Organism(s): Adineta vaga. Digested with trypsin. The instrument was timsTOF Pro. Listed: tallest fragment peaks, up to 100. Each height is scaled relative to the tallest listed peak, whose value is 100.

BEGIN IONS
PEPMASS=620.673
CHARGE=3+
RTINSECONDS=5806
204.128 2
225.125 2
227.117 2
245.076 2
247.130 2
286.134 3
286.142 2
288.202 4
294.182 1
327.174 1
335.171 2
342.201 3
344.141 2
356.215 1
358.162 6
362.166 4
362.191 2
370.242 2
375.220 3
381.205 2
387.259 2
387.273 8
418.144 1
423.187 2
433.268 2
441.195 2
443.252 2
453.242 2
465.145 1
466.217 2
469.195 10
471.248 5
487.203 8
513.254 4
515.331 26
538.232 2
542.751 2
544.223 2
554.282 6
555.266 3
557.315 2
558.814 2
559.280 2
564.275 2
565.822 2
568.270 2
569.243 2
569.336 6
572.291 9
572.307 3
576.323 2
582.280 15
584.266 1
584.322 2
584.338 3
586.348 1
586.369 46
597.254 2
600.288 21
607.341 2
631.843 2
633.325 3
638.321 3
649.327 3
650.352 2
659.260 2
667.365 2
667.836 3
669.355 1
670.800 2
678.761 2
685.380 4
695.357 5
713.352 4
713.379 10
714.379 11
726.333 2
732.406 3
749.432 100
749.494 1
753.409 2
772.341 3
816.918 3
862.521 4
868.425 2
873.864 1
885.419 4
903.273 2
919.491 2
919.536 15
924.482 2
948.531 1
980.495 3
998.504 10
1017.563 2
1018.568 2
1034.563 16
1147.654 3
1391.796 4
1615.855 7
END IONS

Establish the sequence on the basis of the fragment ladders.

The neutral mass is 1858.997 Da for the 3+ precursor at m/z 620.673.

y ladder, read from the C-terminal end, beginning with water plus a proton (19.018):
y2 288.202: +269.184 = a gap (could be L/I + R, in either order)
y3 387.273: +99.071 = V
y4 515.331: +128.058 = Q
y5 586.369: +71.038 = A
y6 749.432: +163.063 = Y
y7 862.521: +113.089 = L/I
y8 919.536: +57.015 = G
y9 1034.563: +115.027 = D
y10 1147.654: +113.091 = L/I
Interval from the last y ion to the full peptide (MH+): 712.35 = residues not identified by this step

b series read N-terminus first; origin at a proton (1.007):
b? 487.203: +486.196 = residues not identified by this step
b? 600.288: +113.085 = L/I
b? 713.379: +113.091 = L/I
b? 998.504: +285.125 = a gap (could be E + R, in either order)

Sequence with mass gaps: (486.196 Da)LLLDGLYAQV(269.184 Da). Read L as L or I.

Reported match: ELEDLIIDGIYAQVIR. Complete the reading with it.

ELED accounts for the 486.196 gap (calc. 486.196).
IR accounts for the 269.184 gap (calc. 269.185).
Calculated mass 1859.004 Da; observed 1858.997 Da.

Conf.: near certain
Peaks accounted for:
y2 288.202
y3 387.273
y4 515.331
y5 586.369
y6 749.432
y6++ 375.220
y7 862.521
y8 919.536
y9 1034.563
y10 1147.654
b4 487.203
b5 600.288
b6 713.379
b9 998.504
y3-NH3 370.242
y5-NH3 569.336
y6-NH3 732.406
y10-NH3++ 565.822
b2-H2O 225.125
b4-H2O 469.195
b5-H2O 582.280
b6-H2O 695.357
b9-H2O 980.495
a5 572.291
a6 685.380
internal ED 245.076
internal IDG 286.142
internal DLI 342.201
internal LED 358.162
internal LEDL 471.248